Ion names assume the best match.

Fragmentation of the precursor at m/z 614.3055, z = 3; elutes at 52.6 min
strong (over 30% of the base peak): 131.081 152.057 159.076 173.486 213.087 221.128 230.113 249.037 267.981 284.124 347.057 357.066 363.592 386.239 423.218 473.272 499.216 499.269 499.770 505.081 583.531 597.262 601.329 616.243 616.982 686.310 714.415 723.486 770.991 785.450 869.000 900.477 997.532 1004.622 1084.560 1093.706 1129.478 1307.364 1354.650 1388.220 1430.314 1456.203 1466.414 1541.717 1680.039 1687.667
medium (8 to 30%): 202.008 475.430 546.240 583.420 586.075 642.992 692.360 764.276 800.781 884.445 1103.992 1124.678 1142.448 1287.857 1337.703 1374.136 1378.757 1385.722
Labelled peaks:
a2 131.081
b2 159.076
b3 230.113
internal-PDA 284.124
y4 386.239
y5 473.272
y10(2+) 499.269
y10(2+) isotope 499.770
b8-18 597.262
y6 601.329
b9 686.310
y7 714.415
y8 785.450
y9 900.477
y10 997.532
y11 1084.560
Hits:
* SAAADAAGAASPDALQSPAAK (99%)
Calculated monoisotopic mass: 1839.8963 Da
Intensity explained: 33%
Backbone bonds with an ion: 11 of 20
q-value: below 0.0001
Protein match: Uncharacterized protein (CHLRE_09g396438v5, A0A2K3DEL6)
Residues: 1540-1560
Protein's organism: Chlamydomonas reinhardtii
Residues whose order the peaks leave open: S1-A2, A4-A9, P18-K21

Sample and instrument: Species: Chlamydomonas reinhardtii. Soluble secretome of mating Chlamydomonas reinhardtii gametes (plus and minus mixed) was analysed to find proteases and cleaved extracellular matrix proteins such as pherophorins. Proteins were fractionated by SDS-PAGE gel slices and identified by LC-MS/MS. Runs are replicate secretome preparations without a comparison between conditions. The sample: material: soluble secretome of mating gametes; extract: SDS-PAGE gel slice, tryptic digest. Enzyme: trypsin. Instrument: Orbitrap Fusion.